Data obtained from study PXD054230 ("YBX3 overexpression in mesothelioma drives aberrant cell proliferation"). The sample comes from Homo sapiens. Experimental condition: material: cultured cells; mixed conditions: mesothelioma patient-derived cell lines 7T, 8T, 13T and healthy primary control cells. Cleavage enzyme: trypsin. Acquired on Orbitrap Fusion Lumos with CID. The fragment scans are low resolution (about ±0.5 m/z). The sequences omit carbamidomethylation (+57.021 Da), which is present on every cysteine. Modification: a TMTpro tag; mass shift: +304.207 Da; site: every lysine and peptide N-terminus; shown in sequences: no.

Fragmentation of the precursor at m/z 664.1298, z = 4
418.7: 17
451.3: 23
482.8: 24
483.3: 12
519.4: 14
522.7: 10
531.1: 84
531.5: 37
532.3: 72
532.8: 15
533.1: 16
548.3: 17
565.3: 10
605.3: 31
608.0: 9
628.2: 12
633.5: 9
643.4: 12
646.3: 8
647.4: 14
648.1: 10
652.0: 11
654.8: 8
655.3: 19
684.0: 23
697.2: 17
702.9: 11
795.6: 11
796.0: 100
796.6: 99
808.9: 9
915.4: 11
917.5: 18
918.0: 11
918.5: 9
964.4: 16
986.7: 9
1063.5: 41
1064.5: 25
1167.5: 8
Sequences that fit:
1. VEGDMQVPDLDIKGPK	0.99
Theoretical neutral mass: 2652.4978 Da
Backbone bonds with an ion: 7 of 15
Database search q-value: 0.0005
Protein: Neuroblast differentiation-associated protein AHNAK (AHNAK, Q09666)
Position in protein: 3898-3913
Neutral mass: 2652.490 Da
Annotation:
418.7: 17 "none"
451.3: 23 "y_1"
482.8: 24 "none"
483.3: 12 "none"
519.4: 14 "y_4++"
522.7: 10 "none"
531.1: 84 "y_9+++"
531.5: 37 "none"
532.3: 72 "none"
532.8: 15 "none"
533.1: 16 "none"
548.3: 17 "y_2"
565.3: 10 "none"
605.3: 31 "y_3"
608.0: 9 "none"
628.2: 12 "none"
633.5: 9 "y_6++"
643.4: 12 "none"
646.3: 8 "none"
647.4: 14 "none"
648.1: 10 "none"
652.0: 11 "none"
654.8: 8 "none"
655.3: 19 "none"
684.0: 23 "none"
697.2: 17 "none"
702.9: 11 "none"
795.6: 11 "none"
796.0: 100 "y_9++"
796.6: 99 "none"
808.9: 9 "b_12++"
915.4: 11 "none"
917.5: 18 "none"
918.0: 11 "none"
918.5: 9 "none"
964.4: 16 "b_6"
986.7: 9 "none"
1063.5: 41 "b_7"
1064.5: 25 "b_7 isotope"
1167.5: 8 "none"